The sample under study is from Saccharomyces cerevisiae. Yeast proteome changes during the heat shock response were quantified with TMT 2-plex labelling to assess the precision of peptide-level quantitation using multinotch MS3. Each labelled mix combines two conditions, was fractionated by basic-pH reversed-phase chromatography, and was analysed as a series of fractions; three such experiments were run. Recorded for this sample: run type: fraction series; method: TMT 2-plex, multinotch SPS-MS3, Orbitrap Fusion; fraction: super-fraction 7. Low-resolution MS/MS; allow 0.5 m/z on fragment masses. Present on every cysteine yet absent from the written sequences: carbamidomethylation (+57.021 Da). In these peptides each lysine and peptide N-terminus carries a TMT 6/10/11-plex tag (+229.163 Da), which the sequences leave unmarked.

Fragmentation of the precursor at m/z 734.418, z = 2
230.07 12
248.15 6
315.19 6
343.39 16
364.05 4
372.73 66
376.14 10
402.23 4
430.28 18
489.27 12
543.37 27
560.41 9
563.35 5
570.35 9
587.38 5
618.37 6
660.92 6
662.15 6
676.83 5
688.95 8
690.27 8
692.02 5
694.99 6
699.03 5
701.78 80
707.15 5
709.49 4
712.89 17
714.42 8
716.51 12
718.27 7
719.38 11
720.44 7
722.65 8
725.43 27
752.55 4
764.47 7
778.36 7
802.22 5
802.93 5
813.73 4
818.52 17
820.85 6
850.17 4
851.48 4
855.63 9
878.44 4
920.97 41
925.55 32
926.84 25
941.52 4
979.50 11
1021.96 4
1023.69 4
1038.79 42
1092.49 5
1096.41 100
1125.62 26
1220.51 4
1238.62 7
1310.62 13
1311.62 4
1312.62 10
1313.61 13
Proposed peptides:
#1 LSPYCELK (confidence 0.99)
PTMs: only the fixed ones
Molecular formula: C61[13C]8H112N12[15N]2O18S
Monoisotopic mass: 1466.8209 Da
Matched intensity: 24%
Bonds covered: 7 of 7
Neutral mass: 1466.821 Da
Residues whose order the peaks leave open: none
Ion assignments:
| m/z | ion |
|---|---|
| 315.19 | a1 |
| 343.39 | b1 |
| 376.14 | y1 |
| 402.23 | a2 |
| 430.28 | b2 |
| 489.27 | y2 |
| 563.35 | y7++ |
| 618.37 | y3 |
| 690.27 | b4 |
| 725.43 | p-H2O++ |
| 778.36 | y4 |
| 941.52 | y5 |
| 979.50 | b6 |
| 1038.79 | y6 |
| 1092.49 | b7 |
| 1125.62 | y7 |